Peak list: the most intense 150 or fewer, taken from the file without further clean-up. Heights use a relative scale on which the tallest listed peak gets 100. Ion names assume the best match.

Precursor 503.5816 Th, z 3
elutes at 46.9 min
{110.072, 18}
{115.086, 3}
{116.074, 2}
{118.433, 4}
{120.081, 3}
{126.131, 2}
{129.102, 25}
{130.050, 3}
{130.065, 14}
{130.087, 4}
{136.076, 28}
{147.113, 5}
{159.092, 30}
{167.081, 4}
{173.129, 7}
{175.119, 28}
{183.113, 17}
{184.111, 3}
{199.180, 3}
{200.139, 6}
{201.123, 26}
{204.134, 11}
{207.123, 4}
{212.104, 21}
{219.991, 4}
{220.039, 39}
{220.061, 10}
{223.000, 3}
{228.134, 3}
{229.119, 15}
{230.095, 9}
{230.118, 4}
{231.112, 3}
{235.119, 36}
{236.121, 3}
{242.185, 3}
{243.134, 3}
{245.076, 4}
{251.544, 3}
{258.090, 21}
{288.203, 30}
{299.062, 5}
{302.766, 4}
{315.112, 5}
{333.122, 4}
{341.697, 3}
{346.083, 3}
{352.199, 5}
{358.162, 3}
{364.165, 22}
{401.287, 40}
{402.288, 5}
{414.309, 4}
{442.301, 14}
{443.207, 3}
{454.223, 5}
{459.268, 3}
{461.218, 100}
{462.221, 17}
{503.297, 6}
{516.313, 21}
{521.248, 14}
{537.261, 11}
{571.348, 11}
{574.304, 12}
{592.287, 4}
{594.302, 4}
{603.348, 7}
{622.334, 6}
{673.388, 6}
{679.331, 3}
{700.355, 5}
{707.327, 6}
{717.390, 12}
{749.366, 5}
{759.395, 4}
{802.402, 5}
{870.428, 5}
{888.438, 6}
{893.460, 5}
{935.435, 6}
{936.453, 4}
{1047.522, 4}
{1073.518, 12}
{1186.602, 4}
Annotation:
147.113 → y1
204.134 → y2
364.165 → y3
461.218 → y4
231.112 → y4^2+
574.304 → y5
888.438 → y7
592.287 → y10^2+
229.119 → b2
935.435 → b8
129.102 → y1-H2O
130.087 → y1-NH3
443.207 → y4-H2O
201.123 → a2
315.112 → int(PC[Carbamidomethyl]G)
521.248 → int(PHTGQ)
707.327 → int(PHTGQW)
110.072 → imm H
159.092 → imm W
462.221 → y4 13C
Peptide call: LDPHTGQWLPC[Carbamidomethyl]GK
Confidence in the match: 0.99
Modified residues: carbamidomethylation on C11
Calculated mass: 1507.7242 Da
Error: -0.8 ppm
Intensity explained: 37%
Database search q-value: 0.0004
Taxon: Drosophila melanogaster
Neutral mass: 1507.723 Da

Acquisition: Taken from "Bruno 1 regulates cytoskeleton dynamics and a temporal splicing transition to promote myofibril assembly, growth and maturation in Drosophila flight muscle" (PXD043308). Sample origin: Drosophila melanogaster. Digestion: trypsin. Tandem mass spectra were obtained on Q Exactive HF by means of HCD fragmentation.